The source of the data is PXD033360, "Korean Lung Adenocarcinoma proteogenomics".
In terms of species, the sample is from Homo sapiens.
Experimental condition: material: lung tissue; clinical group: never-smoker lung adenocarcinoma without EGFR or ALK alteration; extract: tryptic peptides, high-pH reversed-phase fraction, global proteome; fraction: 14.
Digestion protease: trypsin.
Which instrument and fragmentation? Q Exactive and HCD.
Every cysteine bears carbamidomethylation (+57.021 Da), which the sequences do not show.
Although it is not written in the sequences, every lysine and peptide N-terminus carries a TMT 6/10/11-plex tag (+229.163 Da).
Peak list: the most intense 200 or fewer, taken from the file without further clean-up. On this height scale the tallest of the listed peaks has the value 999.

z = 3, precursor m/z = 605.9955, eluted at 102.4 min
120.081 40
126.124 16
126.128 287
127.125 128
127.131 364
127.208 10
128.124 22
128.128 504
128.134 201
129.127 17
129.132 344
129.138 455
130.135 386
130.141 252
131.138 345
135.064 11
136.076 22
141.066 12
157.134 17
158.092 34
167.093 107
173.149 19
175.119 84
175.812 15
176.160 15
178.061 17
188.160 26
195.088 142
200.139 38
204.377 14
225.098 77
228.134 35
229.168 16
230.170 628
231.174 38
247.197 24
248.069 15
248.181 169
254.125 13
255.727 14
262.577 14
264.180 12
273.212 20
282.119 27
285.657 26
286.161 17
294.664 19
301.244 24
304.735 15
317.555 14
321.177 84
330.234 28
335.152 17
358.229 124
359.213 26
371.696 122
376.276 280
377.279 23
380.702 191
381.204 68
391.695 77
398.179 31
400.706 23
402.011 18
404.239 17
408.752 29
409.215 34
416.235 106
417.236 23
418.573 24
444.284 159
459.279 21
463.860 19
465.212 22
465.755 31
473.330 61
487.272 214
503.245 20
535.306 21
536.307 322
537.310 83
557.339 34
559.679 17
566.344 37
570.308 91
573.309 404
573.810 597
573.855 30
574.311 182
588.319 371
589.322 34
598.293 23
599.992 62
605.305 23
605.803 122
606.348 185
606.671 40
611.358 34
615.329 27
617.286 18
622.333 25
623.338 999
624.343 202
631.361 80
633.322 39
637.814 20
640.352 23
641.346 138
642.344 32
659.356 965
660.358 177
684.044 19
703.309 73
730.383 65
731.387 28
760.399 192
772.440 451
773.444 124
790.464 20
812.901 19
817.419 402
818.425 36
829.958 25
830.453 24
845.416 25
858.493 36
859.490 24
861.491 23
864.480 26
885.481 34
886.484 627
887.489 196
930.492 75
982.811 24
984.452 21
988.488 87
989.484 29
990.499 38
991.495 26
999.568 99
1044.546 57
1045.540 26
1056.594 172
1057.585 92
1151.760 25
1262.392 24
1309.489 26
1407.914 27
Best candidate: QETAINIGHSCK - 99%
Elemental formula: C71[13C]8H132N20[15N]2O24S
Calculated mass: 1814.9715 Da
Precursor error: -3.7 ppm
Share of listed intensity explained: 73%
Backbone bonds with an ion: 11 of 11
Precursor neutral mass: 1814.965 Da
Order not fixed by the main ion series: none
Matched peaks:
- 126.124: reporter
- 126.128: reporter
- 127.125: reporter
- 127.131: reporter
- 128.124: reporter
- 128.128: reporter
- 128.134: reporter
- 129.127: reporter
- 129.132: reporter
- 129.138: reporter
- 130.135: reporter
- 130.141: reporter
- 131.138: reporter
- 167.093: int(GH-CO)
- 195.088: int(GH)
- 200.139: int(IN-CO)
- 225.098: int(HS)
- 228.134: int(IN)
- 230.170: intact tag
- 231.174: intact tag iso1
- 248.069: int(SC)
- 282.119: int(GHS)
- 330.234: a1
- 358.229: b1
- 371.696: y4-H2O^2
- 376.276: y1
- 377.279: y1 iso1
- 380.702: y4^2
- 381.204: y4^2 iso1
- 409.215: y5^2
- 459.279: a2
- 465.755: y6^2
- 487.272: b2
- 536.307: y2
- 537.310: y2 iso1
- 570.308: b3-H2O
- 588.319: b3
- 589.322: b3 iso1
- 599.992: prec-H2O^3
- 623.338: y3
- 624.343: y3 iso1
- 631.361: a4
- 641.346: b4-H2O
- 642.344: b4-H2O iso1
- 659.356: b4
- 660.358: b4 iso1
- 760.399: y4
- 772.440: b5
- 773.444: b5 iso1
- 817.419: y5
- 818.425: y5 iso1
- 858.493: a6
- 859.490: a6 iso1
- 886.484: b6
- 887.489: b6 iso1
- 999.568: b7
- 1044.546: y7
- 1045.540: y7 iso1
- 1056.594: b8